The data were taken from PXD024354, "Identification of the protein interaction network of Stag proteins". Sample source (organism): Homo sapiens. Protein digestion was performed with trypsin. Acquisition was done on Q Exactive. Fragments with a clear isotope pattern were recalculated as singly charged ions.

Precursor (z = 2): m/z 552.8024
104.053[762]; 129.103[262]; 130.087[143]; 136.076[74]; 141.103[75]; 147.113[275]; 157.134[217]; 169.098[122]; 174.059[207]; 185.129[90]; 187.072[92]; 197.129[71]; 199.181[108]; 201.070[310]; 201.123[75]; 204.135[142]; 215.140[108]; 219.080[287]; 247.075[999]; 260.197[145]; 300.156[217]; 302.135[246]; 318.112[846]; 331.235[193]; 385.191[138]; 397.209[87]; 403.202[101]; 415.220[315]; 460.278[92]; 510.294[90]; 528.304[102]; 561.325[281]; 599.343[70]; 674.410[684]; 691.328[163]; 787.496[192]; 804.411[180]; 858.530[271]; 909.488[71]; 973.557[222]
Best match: MDAILTEAIK (prob. 99%)
Formula: C48H85N11O16S; Calculated mass: 1103.5896 Da; Precursor error: +0.5 ppm; Intensity explained: 77%; Cleavages seen: 9 of 9; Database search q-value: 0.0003; Species: Homo sapiens; Neutral mass: 1103.590 Da
Ions assigned: 104.053 is imm. M; 129.103 is y1-H2O+; 130.087 is y1-NH3+; 147.113 is y1+; 157.134 is int. AI-CO; 185.129 is int. AI; 187.072 is int. DA; 197.129 is int. LT-H2O; 215.140 is int. LT; 219.080 is a2+; 247.075 is b2+; 260.197 is y2+; 300.156 is int. DAI; 302.135 is int. TEA; 318.112 is b3+; 331.235 is y3+; 415.220 is int. LTEA; 460.278 is y4+; 561.325 is y5+; 674.410 is y6+; 787.496 is y7+; 858.530 is y8+; 973.557 is y9+